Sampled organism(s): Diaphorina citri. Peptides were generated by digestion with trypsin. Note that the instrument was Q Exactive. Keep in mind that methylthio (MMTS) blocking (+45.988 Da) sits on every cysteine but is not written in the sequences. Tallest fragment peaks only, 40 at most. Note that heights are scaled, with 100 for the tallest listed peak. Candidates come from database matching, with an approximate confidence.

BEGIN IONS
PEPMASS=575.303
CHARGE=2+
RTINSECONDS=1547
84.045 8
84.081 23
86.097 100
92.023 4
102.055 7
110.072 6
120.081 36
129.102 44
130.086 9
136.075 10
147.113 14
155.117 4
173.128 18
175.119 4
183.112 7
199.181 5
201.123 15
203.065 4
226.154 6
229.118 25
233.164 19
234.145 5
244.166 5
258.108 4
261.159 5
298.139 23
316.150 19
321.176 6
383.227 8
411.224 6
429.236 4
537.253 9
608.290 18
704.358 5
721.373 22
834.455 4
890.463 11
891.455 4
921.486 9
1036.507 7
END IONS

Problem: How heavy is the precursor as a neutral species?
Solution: It comes to 1148.591 Da, via (m/z − 1.00728) × 2.

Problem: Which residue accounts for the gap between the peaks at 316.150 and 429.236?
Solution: A gap of 113.086 fits leucine or isoleucine (L/I), residue mass 113.084.

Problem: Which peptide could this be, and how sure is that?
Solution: IDSIIATDSSK
Confidence: near certain, 99%

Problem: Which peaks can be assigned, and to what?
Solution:
84.081	immonium K-NH3
86.097	immonium L/I
129.102	y1-H2O
130.086	y1-NH3
147.113	y1
201.123	a2
203.065	internal DS
229.118	b2
234.145	y2
298.139	b3-H2O
316.150	b3
321.176	y3
411.224	b4-H2O
429.236	b4
537.253	y5
608.290	y6
721.373	y7
834.455	y8
921.486	y9
1036.507	y10

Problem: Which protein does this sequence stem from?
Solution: Transketolase-like protein 2 (LOC103507249, A0A3Q0INT4), residues 23 to 33.

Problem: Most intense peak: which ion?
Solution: m/z 86.097 = immonium L/I; the immonium ion of leucine or isoleucine.

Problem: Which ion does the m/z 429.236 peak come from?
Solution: m/z: 429.236 | Ion: b4 | Description: the first 4 residues (IDSI), charge 1+